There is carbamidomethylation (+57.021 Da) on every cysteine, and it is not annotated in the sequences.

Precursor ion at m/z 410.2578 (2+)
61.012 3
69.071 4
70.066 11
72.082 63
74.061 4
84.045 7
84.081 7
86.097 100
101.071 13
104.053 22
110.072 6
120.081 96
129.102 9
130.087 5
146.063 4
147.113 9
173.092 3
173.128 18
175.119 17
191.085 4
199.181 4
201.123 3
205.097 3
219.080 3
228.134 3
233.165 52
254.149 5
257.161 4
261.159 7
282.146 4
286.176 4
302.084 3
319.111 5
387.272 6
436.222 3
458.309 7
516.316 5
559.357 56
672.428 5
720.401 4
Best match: FITALVR
Confidence: near certain
Chemical formula: C39H66N10O9 | Calculated monoisotopic mass: 818.5014 Da | Cleavages seen: 4 of 6 | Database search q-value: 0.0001 | Protein: OmpA domain protein (MXAN_5598, Q1D0T6) | Species: Myxococcus xanthus
Ion assignments:
* 72.08 = V immonium
* 74.06 = T immonium
* 86.10 = L/I immonium
* 120.08 = F immonium
* 173.09 = int. TA
* 175.12 = y1
* 233.17 = a2
* 257.16 = y2-NH3
* 261.16 = b2
* 286.18 = int. ITA
* 387.27 = y3
* 458.31 = y4
* 559.36 = y5

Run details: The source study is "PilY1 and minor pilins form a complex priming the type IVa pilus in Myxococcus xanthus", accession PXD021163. Taxonomy: Myxococcus xanthus DK 1622. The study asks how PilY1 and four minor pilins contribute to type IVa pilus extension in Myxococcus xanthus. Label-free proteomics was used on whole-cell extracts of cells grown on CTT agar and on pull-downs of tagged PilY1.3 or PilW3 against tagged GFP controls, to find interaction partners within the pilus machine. Proteins were proteolysed with trypsin. Mass spectrometer: Q Exactive.